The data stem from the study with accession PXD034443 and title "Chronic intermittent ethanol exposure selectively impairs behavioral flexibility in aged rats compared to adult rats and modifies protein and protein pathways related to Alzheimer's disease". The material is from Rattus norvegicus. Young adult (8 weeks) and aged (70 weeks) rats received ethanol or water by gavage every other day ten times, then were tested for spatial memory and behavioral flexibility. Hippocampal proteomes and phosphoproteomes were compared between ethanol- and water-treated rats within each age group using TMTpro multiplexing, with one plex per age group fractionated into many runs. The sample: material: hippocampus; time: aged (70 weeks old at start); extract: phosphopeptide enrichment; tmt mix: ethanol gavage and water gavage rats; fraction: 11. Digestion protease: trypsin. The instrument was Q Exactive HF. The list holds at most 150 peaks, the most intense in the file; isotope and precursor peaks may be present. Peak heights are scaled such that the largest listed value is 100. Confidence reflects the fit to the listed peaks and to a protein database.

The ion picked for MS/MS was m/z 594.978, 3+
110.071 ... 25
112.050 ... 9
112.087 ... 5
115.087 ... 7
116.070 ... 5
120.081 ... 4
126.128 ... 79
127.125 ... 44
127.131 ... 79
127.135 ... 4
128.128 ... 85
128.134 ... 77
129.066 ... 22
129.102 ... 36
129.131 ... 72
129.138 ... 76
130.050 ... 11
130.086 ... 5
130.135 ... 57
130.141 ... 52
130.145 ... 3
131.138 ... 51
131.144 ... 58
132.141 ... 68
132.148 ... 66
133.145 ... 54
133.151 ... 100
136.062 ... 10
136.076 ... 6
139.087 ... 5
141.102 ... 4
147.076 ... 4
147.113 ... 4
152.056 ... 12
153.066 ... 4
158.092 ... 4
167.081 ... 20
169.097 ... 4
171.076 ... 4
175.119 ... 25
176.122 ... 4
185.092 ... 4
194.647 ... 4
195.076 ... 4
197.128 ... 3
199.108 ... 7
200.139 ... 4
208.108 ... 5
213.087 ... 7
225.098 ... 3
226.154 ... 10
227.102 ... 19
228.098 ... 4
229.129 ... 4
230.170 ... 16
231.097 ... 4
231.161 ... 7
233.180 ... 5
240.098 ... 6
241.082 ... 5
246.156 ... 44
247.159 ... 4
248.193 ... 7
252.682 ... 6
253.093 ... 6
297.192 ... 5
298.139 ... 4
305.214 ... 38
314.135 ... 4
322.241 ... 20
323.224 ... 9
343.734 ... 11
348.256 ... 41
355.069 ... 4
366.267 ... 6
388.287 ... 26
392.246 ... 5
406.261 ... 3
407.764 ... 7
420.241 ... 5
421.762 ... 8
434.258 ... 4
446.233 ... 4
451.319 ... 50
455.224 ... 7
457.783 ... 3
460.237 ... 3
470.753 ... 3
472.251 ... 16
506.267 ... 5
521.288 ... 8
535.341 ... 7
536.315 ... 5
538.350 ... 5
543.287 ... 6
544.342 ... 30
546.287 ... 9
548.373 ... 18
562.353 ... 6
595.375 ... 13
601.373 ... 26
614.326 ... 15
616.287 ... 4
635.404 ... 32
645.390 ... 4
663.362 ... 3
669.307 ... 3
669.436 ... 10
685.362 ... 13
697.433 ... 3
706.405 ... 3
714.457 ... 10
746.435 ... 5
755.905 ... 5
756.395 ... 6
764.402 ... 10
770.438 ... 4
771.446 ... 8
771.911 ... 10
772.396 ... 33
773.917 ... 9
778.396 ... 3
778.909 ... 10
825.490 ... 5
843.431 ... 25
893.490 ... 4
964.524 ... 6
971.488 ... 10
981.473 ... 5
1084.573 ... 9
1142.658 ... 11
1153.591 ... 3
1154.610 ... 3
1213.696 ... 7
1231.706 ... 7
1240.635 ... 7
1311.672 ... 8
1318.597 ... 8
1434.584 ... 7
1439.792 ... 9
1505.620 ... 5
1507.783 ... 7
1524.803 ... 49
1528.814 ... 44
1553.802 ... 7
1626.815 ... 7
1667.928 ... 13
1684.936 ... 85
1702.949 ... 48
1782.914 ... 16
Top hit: [TMTpro]-RAS[Phospho]LQASAAAPEAR [99%]
Mods: a TMTpro tag on the N-terminus and phosphorylation on S3; Intensity explained: 57%; Cleavages seen: 11 of 13; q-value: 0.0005; From protein: AMP deaminase 2 (Ampd2, Q02356); Measured neutral mass: 1781.912 Da; Stretches of unproven order: A2-S3, P11-E12
Ion assignments:
mz,ion
133.151,reporter ion
128.128,reporter ion
127.131,reporter ion
126.128,reporter ion
128.134,reporter ion
129.138,reporter ion
129.131,reporter ion
132.141,reporter ion
132.148,reporter ion
131.144,reporter ion
130.135,reporter ion
133.145,reporter ion
130.141,reporter ion
131.138,reporter ion
127.125,reporter ion
246.156,y2
305.214,whole tag
772.396,y8
601.373,b3-98
175.119,y1
843.431,y9
472.251,y4
1782.914,p
614.326,y6
685.362,y7
1142.658,b9-98
714.457,b4-98
971.488,y10
1084.573,y11
1439.792,b12-98
1311.672,b10
421.762,b5-98^2
1213.696,b10-98
1240.635,b9
231.161,b1^2
455.224,y4-17
543.287,y5
112.087,immonium R-17
506.267,b6^2
536.315,b8-98^2
158.092,y1-17
298.139,internal APE
247.159,y2 13C
127.135,reporter ion
176.122,y1 13C
229.129,y2-17
1153.591,y12-98
130.145,reporter ion
470.753,b5^2